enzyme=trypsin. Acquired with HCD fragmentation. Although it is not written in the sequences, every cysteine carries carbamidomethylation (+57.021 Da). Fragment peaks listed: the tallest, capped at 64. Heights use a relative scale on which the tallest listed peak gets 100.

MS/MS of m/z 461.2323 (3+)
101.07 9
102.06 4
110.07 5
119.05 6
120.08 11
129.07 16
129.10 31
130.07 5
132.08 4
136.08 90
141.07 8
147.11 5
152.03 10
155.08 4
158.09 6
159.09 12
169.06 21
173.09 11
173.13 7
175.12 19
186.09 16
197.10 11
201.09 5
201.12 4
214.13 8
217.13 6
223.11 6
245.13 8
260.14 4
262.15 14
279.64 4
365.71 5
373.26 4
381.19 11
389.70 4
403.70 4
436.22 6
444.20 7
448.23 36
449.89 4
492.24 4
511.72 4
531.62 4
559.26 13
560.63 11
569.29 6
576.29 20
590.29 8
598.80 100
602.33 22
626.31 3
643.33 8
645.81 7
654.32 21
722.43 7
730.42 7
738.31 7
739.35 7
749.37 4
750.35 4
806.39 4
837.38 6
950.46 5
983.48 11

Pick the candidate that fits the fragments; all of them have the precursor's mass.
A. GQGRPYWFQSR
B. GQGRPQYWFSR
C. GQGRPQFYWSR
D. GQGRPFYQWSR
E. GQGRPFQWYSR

Best fit: D
Compare the matched b and y ions: 6 for A, 6 for B, 7 for C, 12 for D and 8 for E.

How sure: 99%
Peak identities: {"y1": 175.12, "y2": 262.15, "y3": 448.23, "y4": 576.29, "y5": 739.35, "y7": 983.48, "y7^2+": 492.24, "y9^2+": 598.80, "b2": 186.09, "b6": 643.33, "b7": 806.39, "b7^2+": 403.70, "y2-17": 245.13, "y4-17": 559.26, "y4-18^2+": 279.64, "y9-17^2+": 590.29, "y10-17^2+": 654.32, "b2-17": 169.06, "b6-17": 626.31, "a2": 158.09, "int GR": 214.13, "imm(Q)": 101.07, "imm(F)": 120.08, "imm(Y)": 136.08, "imm(W)": 159.09}